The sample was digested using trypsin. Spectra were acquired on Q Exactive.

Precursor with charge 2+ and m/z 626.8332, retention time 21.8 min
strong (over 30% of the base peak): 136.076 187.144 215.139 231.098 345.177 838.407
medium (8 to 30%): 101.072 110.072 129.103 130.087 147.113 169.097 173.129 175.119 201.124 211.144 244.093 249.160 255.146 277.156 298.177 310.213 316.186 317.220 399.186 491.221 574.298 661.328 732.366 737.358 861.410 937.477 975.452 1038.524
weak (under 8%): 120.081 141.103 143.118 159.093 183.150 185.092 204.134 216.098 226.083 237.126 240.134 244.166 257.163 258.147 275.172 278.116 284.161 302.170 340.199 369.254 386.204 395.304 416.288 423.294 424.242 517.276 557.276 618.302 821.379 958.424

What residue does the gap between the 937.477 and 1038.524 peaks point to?
The gap amounts to 101.047; the matching residue is threonine (T) at residue mass 101.048.

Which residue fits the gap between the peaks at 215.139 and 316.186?
Difference 101.047, in line with threonine (T) (residue mass 101.048).

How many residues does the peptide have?
It has 11 residues.

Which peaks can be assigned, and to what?
147.113: y1+
275.172: y2+
517.276: y4+
574.298: y5+
737.358: y6+
838.407: y7+
937.477: y8+
1038.524: y9+
215.139: b2+
316.186: b3+
129.103: y1-H2O+
130.087: y1-NH3+
257.163: y2-H2O+
258.147: y2-NH3+
386.204: y3-NH3+
821.379: y7-NH3+
298.177: b3-H2O+
187.144: a2+
173.129: TV-CO internal
201.124: TV internal
284.161: TVT-H2O internal
302.170: TVT internal
101.072: imm(Q)
136.076: imm(Y)

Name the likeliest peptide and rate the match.
TLTVTYGNQQK
Reliability: very strong, 99%
Probably co-isolated: LYNEAGISNDR (2+), giving y1+ 175.119, b2+ 277.156, y4+ 491.221, y6+ 661.328, y7+ 732.366, y8+ 861.410, y9+ 975.452